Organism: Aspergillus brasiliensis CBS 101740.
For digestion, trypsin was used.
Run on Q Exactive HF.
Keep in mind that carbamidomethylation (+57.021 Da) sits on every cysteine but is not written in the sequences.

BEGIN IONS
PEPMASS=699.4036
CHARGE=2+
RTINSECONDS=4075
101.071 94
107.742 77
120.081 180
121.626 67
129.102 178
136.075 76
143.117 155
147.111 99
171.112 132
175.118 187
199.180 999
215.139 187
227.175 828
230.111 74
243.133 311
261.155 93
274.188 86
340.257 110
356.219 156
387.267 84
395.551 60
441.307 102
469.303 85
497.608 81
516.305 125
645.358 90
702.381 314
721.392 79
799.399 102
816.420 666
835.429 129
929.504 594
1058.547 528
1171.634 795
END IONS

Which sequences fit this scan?
LILELNGEEIVR - confident

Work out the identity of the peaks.
y1 175.118, a2 199.180, internal-LE-CO 215.139, b2 227.175, internal-LE 243.133, y2 274.188, b3 340.257, internal-ILE 356.219, y3 387.267, a4 441.307, b4 469.303, y4 516.305, y5 645.358, y6 702.381, y7-NH3 799.399, y7 816.420, y8 929.504, y9 1058.547, y10 1171.634

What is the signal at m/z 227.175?
The ion b2 accounts for m/z 227.175: the first 2 residues (LI), charge 1+.

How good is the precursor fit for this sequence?
Computed m/z 699.4036, giving 0.0 ppm error.

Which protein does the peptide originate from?
NADH-quinone oxidoreductase subunit D domain-containing protein (ASPBRDRAFT_116210, A0A1L9UXA8), residues 110 to 121.